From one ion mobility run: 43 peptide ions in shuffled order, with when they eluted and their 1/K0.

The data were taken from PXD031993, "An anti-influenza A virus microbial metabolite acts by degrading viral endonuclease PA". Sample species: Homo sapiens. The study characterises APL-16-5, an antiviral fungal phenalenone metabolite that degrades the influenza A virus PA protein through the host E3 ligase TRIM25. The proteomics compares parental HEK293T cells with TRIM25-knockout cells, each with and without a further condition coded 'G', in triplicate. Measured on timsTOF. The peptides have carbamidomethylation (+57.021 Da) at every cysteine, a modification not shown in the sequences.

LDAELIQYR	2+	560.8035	43.0	0.894
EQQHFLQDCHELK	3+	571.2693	18.8	0.855
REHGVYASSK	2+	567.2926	3.9	0.855
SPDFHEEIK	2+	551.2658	17.7	0.880
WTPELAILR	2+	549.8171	66.5	0.877
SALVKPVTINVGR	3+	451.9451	35.5	0.846
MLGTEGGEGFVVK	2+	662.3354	42.9	0.966
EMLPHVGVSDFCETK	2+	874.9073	45.8	1.102
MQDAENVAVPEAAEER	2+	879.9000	30.2	1.083
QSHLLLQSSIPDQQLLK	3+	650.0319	55.3	0.875
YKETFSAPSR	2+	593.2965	13.7	0.905
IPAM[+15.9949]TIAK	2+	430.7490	13.5	0.790
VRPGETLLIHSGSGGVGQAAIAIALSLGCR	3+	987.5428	79.8	1.109
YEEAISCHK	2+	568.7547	8.0	0.882
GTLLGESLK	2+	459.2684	34.7	0.815
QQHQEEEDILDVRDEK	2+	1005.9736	23.9	1.149
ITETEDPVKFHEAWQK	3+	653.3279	32.3	0.912
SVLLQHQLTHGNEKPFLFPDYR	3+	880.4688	50.5	1.027
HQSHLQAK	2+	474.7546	0.3	0.840
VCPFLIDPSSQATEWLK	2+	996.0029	80.3	1.167
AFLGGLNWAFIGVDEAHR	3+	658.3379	81.6	0.930
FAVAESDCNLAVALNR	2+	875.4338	54.3	1.092
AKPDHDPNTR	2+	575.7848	0.8	0.869
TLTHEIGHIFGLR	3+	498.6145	51.2	0.829
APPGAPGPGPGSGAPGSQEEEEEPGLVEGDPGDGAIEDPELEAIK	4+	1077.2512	63.3	1.207
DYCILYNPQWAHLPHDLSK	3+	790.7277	64.3	0.944
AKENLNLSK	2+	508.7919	8.7	0.848
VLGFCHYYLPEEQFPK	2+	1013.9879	61.7	1.199
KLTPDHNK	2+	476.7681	2.0	0.796
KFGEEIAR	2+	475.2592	12.3	0.841
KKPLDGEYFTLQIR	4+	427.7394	46.5	0.772
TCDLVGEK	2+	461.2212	12.4	0.802
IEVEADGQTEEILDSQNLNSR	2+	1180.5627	49.7	1.252
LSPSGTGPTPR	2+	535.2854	11.0	0.862
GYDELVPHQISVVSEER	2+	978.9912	50.9	1.184
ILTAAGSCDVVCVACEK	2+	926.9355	41.6	1.129
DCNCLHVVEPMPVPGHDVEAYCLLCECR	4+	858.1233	65.5	1.070
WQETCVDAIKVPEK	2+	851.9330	37.5	1.103
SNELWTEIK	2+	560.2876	45.5	0.885
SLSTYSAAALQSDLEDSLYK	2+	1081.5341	74.3	1.284
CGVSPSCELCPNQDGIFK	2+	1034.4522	49.2	1.179
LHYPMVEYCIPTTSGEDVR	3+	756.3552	53.6	0.927
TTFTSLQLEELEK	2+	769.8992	56.9	1.046